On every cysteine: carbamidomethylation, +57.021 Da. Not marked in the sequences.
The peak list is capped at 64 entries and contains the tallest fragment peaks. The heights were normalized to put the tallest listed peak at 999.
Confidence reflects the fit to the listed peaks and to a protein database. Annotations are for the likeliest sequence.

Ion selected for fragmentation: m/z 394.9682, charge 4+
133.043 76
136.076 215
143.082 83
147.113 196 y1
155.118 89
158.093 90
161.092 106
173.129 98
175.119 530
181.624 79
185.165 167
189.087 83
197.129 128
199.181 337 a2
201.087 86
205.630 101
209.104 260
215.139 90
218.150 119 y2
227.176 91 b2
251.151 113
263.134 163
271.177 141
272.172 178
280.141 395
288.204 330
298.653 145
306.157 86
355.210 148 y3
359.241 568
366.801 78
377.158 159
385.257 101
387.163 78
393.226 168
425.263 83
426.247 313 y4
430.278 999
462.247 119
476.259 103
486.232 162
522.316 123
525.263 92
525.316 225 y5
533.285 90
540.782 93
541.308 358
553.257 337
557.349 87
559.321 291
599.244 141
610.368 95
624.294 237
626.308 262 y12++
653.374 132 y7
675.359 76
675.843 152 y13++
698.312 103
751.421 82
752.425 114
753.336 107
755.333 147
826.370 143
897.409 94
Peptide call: ILVDRDPDGAVAHAK, probability 0.99
PTMs: none; Chemical formula: C68H113N21O22; Calculated mass: 1575.8369 Da; Explained intensity: 18%; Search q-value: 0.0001; Precursor neutral mass: 1575.844 Da
Apparently also in the isolation window: AAHLCAEAALR (3+), giving b2 143.082, y1 175.119, b3 280.141, y2 288.204, y3 359.241, b4 393.226, y4 430.278, b5 553.257, y5 559.321, b6 624.294, b7 753.336

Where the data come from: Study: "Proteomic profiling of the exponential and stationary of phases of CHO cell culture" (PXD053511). The sample material stems from Cricetulus griseus. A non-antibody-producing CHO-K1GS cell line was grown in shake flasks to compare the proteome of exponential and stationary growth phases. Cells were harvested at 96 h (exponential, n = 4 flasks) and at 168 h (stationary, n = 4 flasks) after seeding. Experimental condition: strain: CHO-K1GS (non-antibody producing); material: cell pellet; medium: CD FortiCHO with 4 mM L-glutamine; treatment: cycloheximide before harvest; dose: 100 µg/ml for 5 min; time: 96 h (exponential phase). For digestion, trypsin was used. Fragmentation by HCD; spectra measured on Orbitrap Eclipse.